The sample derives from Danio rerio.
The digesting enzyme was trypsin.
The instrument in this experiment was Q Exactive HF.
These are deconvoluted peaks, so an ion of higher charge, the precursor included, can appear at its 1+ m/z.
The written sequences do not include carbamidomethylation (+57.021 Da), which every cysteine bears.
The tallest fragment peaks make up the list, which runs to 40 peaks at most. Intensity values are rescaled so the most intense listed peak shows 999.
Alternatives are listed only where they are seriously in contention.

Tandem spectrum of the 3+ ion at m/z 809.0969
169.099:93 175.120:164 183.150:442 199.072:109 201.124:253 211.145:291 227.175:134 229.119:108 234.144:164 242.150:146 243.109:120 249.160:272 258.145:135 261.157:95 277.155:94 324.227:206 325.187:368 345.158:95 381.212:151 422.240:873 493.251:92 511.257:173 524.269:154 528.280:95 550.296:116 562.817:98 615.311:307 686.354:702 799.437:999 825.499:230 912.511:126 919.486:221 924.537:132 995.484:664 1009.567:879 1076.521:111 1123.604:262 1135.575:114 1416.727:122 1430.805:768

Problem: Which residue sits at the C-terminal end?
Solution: K (lysine).

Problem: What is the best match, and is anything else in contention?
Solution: LYSFLQNEPPLNPLLASFFSK, probability 0.99

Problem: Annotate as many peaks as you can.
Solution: 799.437 = y7 | 1009.567 = y9 | 422.240 = int(PPLN) | 1430.805 = y13 | 686.354 = y6 | 995.484 = b8 | 183.150 = int(PL-CO) | 325.187 = int(PLN) | 615.311 = y5 | 211.145 = int(PL) | 249.160 = a2 | 1123.604 = y10 | 324.227 = int(PLL) | 511.257 = b4 | 234.144 = y2 | 381.212 = y3 | 242.150 = int(LQ) | 227.175 = int(LL) | 912.511 = y8 | 1416.727 = b12 | 243.109 = int(QN) | 261.157 = int(FL) | 528.280 = y4 | 277.155 = b2 | 493.251 = b4-H2O